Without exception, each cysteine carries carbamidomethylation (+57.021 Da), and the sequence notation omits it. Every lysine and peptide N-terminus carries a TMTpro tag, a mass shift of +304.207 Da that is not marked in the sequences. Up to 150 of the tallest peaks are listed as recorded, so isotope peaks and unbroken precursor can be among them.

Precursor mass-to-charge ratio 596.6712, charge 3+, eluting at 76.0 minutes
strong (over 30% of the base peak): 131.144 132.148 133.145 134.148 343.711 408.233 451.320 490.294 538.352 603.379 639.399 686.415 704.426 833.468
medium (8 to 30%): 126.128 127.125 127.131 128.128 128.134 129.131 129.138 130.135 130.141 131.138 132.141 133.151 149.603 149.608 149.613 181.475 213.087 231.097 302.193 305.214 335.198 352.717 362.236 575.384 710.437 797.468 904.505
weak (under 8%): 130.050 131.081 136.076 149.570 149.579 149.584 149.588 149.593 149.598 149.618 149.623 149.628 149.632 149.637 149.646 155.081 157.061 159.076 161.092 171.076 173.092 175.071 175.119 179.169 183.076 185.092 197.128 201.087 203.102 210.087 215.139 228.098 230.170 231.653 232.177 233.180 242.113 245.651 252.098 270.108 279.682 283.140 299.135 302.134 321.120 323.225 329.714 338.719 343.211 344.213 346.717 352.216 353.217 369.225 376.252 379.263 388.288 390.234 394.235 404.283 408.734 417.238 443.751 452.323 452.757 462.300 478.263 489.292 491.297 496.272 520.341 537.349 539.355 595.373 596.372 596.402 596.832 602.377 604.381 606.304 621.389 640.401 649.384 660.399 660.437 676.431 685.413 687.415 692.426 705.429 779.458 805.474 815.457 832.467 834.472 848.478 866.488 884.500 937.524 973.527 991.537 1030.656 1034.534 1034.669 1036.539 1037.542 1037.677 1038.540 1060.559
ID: GQLTEASSATSK
Confidence: confident, 99%
Chemical formula: C63[13C]14H132N16[15N]4O27 | Monoisotopic mass: 1786.9922 Da | Mass error: -0.2 ppm | Bonds covered: 11 of 11 | Order taken from the database: none
Annotation: tag reporter (126.13) | tag reporter (127.13) | tag reporter (127.13) | tag reporter (128.13) | tag reporter (128.13) | tag reporter (129.13) | tag reporter (129.14) | tag reporter (130.14) | tag reporter (130.14) | int. AS-28 (131.08) | tag reporter (131.14) | tag reporter (131.14) | tag reporter (132.14) | tag reporter (132.15) | tag reporter (133.15) | tag reporter (133.15) | tag reporter (134.15) | int. AT-18 (155.08) | int. SS-18 (157.06) | int. AS (159.08) | int. AT (173.09) | int. SS (175.07) | int. EA-18 (183.08) | int. LT-18 (197.13) | int. EA (201.09) | int. TE-28 (203.10) | int. TE-18 (213.09) | int. LT (215.14) | int. TE (231.10) | int. TEA (302.13) | whole tag (305.21) | y4-18^2 (346.72) | b1 (362.24) | y5-18^2 (390.23) | y1 (451.32) | y1 M+1 (452.32) | a2 (462.30) | b2 (490.29) | b2 M+1 (491.30) | y2-18 (520.34) | y2 (538.35) | y2 M+1 (539.36) | a3 (575.38) | b3 (603.38) | b3 M+1 (604.38) | y3-18 (621.39) | y3 (639.40) | y3 M+1 (640.40) | a4 (676.43) | b4-18 (686.42) | b4-18 M+1 (687.42) | y4-18 (692.43) | b4 (704.43) | b4 M+1 (705.43) | y4 (710.44) | y5-18 (779.46) | y5 (797.47) | a5 (805.47) | b5-18 (815.46) | b5 (833.47) | b5 M+1 (834.47) | y6-18 (866.49) | y6 (884.50) | b6 (904.51) | y7-18 (937.52) | b7-18 (973.53) | b7 (991.54) | b8-18 (1060.56)

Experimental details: The study's record names Homo sapiens and Mus musculus. The digesting enzyme was trypsin. MS/MS on Orbitrap Eclipse, fragmentation by HCD.